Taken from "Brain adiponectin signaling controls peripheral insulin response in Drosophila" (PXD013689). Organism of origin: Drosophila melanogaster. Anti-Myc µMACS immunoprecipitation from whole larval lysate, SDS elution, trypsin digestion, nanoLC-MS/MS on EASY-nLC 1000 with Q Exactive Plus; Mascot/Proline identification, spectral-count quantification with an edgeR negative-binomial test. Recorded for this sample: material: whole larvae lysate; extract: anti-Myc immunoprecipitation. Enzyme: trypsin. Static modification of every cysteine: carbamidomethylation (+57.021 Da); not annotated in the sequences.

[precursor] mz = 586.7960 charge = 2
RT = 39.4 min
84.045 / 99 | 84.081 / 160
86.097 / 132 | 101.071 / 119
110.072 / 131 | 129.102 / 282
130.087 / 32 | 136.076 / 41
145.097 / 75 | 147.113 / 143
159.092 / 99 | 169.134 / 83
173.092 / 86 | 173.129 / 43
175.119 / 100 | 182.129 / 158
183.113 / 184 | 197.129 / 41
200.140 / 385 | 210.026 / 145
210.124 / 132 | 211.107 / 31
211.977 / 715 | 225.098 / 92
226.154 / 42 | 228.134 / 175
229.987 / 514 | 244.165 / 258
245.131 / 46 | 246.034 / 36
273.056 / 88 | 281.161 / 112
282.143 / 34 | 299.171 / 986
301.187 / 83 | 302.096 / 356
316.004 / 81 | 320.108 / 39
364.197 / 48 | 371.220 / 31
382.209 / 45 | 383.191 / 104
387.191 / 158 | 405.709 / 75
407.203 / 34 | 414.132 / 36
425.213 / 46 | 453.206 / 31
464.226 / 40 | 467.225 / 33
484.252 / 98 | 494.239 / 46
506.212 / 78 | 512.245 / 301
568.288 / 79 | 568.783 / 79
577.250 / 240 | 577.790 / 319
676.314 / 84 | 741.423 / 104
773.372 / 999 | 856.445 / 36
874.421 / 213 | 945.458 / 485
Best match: QVATPVAGCNR (99%)
PTMs: only the fixed ones; Elemental formula: C47H81N17O16S; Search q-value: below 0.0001; Observed mass: 1171.577 Da; Order taken from the database: Q1-V2, G8-N10
Marked peaks: {"y7": 773.37, "b3": 299.17, "y9": 945.46, "a2": 200.14, "precursor-H2O^2+": 577.79, "y5": 577.25, "y8": 874.42, "b2": 228.13, "y7^2+": 387.19, "b2-H2O": 210.12, "a1": 101.07, "b3-H2O": 281.16, "b4-NH3": 383.19, "y1": 175.12, "Q-NH3 immonium": 84.05, "int(AT)": 173.09, "y6": 676.31, "int(PV-CO)": 169.13, "y4": 506.21, "int(AT-CO)": 145.10, "b4-H2O": 382.21, "int(PV)": 197.13, "y9-H2O^2+": 464.23, "b3-NH3": 282.14, "b2-NH3": 211.11}